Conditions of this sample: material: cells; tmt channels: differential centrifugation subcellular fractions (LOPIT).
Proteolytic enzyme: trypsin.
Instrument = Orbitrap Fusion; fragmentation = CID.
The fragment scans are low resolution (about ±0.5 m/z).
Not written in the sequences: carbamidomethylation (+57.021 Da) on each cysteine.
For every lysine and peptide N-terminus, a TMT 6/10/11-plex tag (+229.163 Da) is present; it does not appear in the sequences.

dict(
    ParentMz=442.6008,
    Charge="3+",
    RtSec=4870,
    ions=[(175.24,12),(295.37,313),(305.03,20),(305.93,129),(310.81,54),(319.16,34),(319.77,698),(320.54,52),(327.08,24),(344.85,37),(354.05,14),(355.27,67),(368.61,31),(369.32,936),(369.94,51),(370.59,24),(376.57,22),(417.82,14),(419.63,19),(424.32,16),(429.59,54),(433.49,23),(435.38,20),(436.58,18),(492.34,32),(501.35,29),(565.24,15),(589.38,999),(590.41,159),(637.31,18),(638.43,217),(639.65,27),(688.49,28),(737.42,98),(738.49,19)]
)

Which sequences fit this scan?
1) LASHVPGFIR: almost certain

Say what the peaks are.
589.38: y(5); 369.32: b(5) 2+; 319.77: b(4) 2+; 295.37: y(5) 2+; 638.43: b(4); 590.41: y(5) 13C; 737.42: b(5); 344.85: y(6) 2+; 501.35: b(3); 688.49: y(6); 435.38: y(3); 738.49: b(5) 13C

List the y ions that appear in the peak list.
y3, y5 and y6.